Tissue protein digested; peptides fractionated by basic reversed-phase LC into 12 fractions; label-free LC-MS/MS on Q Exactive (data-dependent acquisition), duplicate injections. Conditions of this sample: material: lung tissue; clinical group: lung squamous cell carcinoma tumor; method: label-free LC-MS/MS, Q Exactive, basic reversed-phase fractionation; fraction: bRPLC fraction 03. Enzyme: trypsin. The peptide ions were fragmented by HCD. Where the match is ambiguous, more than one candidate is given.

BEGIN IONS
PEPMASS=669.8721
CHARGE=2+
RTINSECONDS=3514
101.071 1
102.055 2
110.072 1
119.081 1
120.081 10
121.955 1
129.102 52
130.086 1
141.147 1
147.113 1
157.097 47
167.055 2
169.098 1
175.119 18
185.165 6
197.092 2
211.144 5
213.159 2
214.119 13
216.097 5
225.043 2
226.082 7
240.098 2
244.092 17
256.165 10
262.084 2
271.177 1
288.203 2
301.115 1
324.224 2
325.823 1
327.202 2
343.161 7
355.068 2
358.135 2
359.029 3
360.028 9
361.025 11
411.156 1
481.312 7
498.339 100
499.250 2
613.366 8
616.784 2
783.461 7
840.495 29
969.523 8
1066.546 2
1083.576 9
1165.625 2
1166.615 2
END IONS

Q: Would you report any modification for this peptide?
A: Yes. Mods: carbamylation on the N-terminus.

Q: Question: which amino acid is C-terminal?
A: It is arginine (R).

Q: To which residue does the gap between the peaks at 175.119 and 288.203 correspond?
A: gap=113.084; residue=leucine or isoleucine (L/I); residue mass=113.084

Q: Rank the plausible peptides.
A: {"(+43.01)-IVNEGGIDPLLR": "99%"}

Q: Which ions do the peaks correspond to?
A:
* 175.119 = y1
* 288.203 = y2
* 498.339 = y4
* 613.366 = y5
* 840.495 = y8
* 1083.576 = y10
* 157.097 = b1
* 256.165 = b2
* 499.250 = b4
* 271.177 = y2-NH3
* 481.312 = y4-NH3
* 1066.546 = y10-NH3
* 1165.625 = y11-NH3
* 129.102 = a1
* 211.144 = internal PL
* 214.119 = internal VN
* 216.097 = internal NE-CO
* 226.082 = internal NE-H2O
* 244.092 = internal NE
* 301.115 = internal NEG
* 343.161 = internal VNE
* 358.135 = internal NEGG
* 102.055 = immonium E

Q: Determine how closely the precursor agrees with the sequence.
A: Error in ppm: -0.5 (calculated m/z 669.8724).

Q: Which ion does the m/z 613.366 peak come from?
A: You are looking at y5 at m/z 613.366, which corresponds to the last 5 residues (DPLLR), charge 1+.